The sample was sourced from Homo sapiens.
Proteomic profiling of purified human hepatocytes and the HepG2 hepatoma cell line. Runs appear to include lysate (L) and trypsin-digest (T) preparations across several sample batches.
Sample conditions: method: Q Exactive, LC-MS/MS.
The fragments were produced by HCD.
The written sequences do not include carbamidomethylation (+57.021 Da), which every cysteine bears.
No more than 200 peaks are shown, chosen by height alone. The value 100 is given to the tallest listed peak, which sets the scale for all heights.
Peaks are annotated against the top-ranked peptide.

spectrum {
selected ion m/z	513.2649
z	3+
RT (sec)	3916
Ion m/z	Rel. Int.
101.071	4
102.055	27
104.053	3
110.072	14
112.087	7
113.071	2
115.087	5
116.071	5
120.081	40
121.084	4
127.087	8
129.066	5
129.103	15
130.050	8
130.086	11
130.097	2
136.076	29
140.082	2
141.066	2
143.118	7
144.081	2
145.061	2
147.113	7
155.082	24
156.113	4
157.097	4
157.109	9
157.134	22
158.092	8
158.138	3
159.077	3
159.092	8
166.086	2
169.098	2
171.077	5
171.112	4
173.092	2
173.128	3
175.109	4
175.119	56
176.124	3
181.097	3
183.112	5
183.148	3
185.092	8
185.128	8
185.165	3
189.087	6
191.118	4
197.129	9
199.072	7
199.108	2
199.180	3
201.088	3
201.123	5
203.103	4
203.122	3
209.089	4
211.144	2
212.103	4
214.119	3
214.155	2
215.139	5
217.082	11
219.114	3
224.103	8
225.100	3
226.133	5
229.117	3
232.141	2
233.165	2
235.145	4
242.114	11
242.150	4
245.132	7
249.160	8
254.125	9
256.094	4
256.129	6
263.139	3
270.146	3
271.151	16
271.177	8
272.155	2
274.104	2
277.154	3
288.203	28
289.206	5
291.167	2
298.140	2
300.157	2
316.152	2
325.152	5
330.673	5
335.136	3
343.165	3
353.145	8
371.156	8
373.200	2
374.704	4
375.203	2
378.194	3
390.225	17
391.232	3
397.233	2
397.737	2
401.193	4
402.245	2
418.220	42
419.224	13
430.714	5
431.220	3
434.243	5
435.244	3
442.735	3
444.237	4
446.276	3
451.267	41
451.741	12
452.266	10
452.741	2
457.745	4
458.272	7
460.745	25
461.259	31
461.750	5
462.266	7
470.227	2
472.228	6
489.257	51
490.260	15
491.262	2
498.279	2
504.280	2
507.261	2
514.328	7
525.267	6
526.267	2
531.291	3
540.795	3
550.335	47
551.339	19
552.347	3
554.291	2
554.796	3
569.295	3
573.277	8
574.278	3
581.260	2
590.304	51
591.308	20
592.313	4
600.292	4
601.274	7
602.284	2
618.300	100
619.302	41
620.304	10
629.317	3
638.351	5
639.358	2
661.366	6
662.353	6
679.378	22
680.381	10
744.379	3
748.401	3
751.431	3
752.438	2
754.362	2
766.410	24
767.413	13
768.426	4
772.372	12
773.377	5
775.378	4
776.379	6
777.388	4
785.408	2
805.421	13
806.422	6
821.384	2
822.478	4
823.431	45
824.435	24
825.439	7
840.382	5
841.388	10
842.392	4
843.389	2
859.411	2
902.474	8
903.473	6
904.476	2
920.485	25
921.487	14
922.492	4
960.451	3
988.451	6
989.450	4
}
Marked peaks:
| m/z | ion |
|---|---|
| 175.12 | y1 |
| 288.20 | y2 |
| 451.27 | y3 |
| 550.34 | y4 |
| 679.38 | y5 |
| 766.41 | y6 |
| 823.43 | y7 |
| 920.49 | y8 |
| 460.75 | y8²⁺ |
| 525.27 | y9²⁺ |
| 271.15 | b2 |
| 418.22 | b3 |
| 489.26 | b4 |
| 245.13 | b4²⁺ |
| 618.30 | b5 |
| 772.37 | b7 |
| 859.41 | b8 |
| 988.45 | b9 |
| 157.11 | y1-H2O |
| 158.09 | y1-NH3 |
| 271.18 | y2-NH3 |
| 434.24 | y3-NH3 |
| 661.37 | y5-H2O |
| 662.35 | y5-NH3 |
| 748.40 | y6-H2O |
| 374.70 | y6-H2O²⁺ |
| 805.42 | y7-H2O |
| 902.47 | y8-H2O |
| 451.74 | y8-H2O²⁺ |
| 254.13 | b2-NH3 |
| 401.19 | b3-NH3 |
| 472.23 | b4-NH3 |
| 600.29 | b5-H2O |
| 601.27 | b5-NH3 |
| 754.36 | b7-H2O |
| 841.39 | b8-H2O |
| 390.23 | a3 |
| 461.26 | a4 |
| 590.30 | a5 |
| 744.38 | a7 |
| 960.45 | a9 |
| 507.26 | precursor-H2O³⁺ |
| 127.09 | PG-CO internal |
| 145.06 | GS internal |
| 155.08 | PG internal |
| 173.09 | AE-CO internal |
| 189.09 | SE-CO internal |
| 191.12 | FA-CO internal |
| 199.07 | SE-H2O internal |
| 201.09 | AE internal |
| 201.12 | EV-CO internal |
| 217.08 | SE internal |
| 219.11 | FA internal |
| 224.10 | PGS-H2O internal |
| 229.12 | EV internal |
| 235.15 | VY-CO internal |
| 242.11 | PGS internal |
| 249.16 | YL-CO internal |
| 256.09 | GSE-H2O internal |
| 263.14 | VY internal |
| 274.10 | GSE internal |
| 277.15 | YL internal |
| 298.14 | AEP internal |
| 316.15 | SEV internal |
| 371.16 | EPGS internal |
| 470.23 | PGSEV internal |
| 102.06 | Imm-E |
| 112.09 | Imm-R-NH3 |
| 120.08 | Imm-F |
| 136.08 | Imm-Y |
| 121.08 | Imm-F 13C |
| 176.12 | y1 13C |
| 272.16 | b2 13C |
| 289.21 | y2 13C |
| 375.20 | y6-H2O²⁺ 13C |
| 391.23 | a3 13C |
| 419.22 | b3 13C |
| 435.24 | y3-NH3 13C |
| 462.27 | a4 13C |
| 490.26 | b4 13C |
| 491.26 | b4 13C2 |
| 551.34 | y4 13C |
| 552.35 | y4 13C2 |
| 591.31 | a5 13C |
| 592.31 | a5 13C2 |
| 619.30 | b5 13C |
| 620.30 | b5 13C2 |
| 680.38 | y5 13C |
| 767.41 | y6 13C |
| 773.38 | b7 13C |
| 806.42 | y7-H2O 13C |
| 824.44 | y7 13C |
| 825.44 | y7 13C2 |
| 842.39 | b8-H2O 13C |
| 843.39 | b8-H2O 13C2 |
| 903.47 | y8-H2O 13C |
| 904.48 | y8-H2O 13C2 |
| 921.49 | y8 13C |
| 922.49 | y8 13C2 |
| 989.45 | b9 13C |
Leading candidate: RNFAEPGSEVYLR
Confidence: confident, 99%
Other candidates: none close
PTMs: none | Monoisotopic mass: 1536.7685 Da | Taxon: Homo sapiens | Neutral mass: 1536.773 Da